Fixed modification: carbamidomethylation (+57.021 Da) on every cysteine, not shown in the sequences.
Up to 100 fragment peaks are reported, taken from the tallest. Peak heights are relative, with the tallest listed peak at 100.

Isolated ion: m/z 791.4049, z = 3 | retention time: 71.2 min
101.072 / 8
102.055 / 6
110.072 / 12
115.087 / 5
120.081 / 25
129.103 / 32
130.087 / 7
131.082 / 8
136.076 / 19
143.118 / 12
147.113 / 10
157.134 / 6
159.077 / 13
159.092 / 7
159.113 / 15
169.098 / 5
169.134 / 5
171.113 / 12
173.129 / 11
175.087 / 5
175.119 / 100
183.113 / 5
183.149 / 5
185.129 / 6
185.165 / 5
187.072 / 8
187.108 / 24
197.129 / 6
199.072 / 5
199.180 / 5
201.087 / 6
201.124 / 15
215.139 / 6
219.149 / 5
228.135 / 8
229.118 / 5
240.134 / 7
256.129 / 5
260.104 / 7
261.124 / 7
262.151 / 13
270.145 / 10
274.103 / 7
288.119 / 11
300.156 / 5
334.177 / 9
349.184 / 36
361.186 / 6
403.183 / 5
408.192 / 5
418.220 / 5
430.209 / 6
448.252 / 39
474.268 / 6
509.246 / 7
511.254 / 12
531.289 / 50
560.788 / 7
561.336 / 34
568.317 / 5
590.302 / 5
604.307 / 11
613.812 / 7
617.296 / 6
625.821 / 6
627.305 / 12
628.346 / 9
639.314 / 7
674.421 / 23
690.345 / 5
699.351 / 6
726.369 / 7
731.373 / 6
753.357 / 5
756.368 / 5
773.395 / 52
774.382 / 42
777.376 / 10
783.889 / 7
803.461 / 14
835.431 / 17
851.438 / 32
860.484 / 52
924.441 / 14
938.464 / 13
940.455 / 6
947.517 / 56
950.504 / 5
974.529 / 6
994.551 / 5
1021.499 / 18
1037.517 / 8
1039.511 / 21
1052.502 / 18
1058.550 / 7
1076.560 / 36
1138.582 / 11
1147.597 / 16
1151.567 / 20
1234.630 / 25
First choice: VSSEKPYFTVSAESGELLVSSR
Est. probability: 0.99
Modified residues: none
Chemical formula: C104H166N26O37
Calculated mass: 2371.1907 Da
Share of listed intensity explained: 55%
Observed mass: 2371.193 Da
Peak annotations:
- 175.119: y1
- 262.151: y2
- 349.184: y3
- 448.252: y4
- 561.336: y5
- 674.421: y6
- 803.461: y7
- 860.484: y8
- 947.517: y9
- 1076.560: y10
- 1147.597: y11
- 1234.630: y12
- 187.108: b2
- 403.183: b4
- 938.464: b8
- 1039.511: b9
- 1138.582: b10
- 1058.550: y10-H2O
- 169.098: b2-H2O
- 256.129: b3-H2O
- 1021.499: b9-H2O
- 511.254: b9-H2O^2
- 560.788: b10-H2O^2
- 604.307: b11-H2O^2
- 159.113: a2
- 131.082: SA-CO internal
- 159.077: SA internal
- 173.129: TV-CO internal
- 183.113: TV-H2O internal
- 187.072: GE internal
- 201.087: AE internal
- 201.124: TV internal
- 261.124: PY internal
- 274.103: ESG internal
- 288.119: SAE internal
- 300.156: GEL internal
- 408.192: PYF internal
- 102.055: Imm-E
- 120.081: Imm-F
- 136.076: Imm-Y

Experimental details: Origin (species): Homo sapiens. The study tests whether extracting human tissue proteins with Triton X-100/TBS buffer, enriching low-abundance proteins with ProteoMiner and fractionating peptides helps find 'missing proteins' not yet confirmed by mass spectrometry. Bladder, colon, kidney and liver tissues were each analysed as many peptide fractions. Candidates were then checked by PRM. Experimental condition: material: bladder tissue; method: LC-MS/MS, Q Exactive HF. The proteins underwent trypsin digestion. Spectra were acquired by HCD fragmentation.